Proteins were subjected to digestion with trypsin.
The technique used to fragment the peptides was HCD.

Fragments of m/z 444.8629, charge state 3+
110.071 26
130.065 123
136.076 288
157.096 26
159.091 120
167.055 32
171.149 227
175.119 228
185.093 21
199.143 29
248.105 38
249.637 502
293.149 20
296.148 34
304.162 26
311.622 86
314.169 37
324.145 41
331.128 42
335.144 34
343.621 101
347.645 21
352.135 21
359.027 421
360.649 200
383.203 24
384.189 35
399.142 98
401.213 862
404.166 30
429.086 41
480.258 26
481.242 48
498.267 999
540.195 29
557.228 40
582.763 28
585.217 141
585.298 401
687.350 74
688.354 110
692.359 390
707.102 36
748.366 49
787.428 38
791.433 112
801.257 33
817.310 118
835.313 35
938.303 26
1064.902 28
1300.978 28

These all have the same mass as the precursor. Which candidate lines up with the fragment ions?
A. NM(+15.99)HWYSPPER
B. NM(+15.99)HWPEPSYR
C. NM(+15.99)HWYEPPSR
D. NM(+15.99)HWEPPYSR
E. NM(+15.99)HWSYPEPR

A, namely NM(+15.99)HWYSPPER. For the b and y ions, the match counts are 11 for A, 4 for B, 6 for C, 4 for D and 8 for E.

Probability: 99%
What each peak is:
110.071 → Imm-H
136.076 → Imm-Y
157.096 → int SP-28
159.091 → Imm-W
175.119 → y1
185.093 → int SP
249.637 → y4^2
293.149 → y5^2
296.148 → int HW-28
304.162 → y2
324.145 → int HW
335.144 → b3-64
383.203 → y3-18
384.189 → y3-17
399.142 → b3
401.213 → y3
480.258 → y4-18
481.242 → y4-17
498.267 → y4
557.228 → a4
585.217 → b4
585.298 → y5
748.366 → y6
817.310 → b6-18
835.313 → b6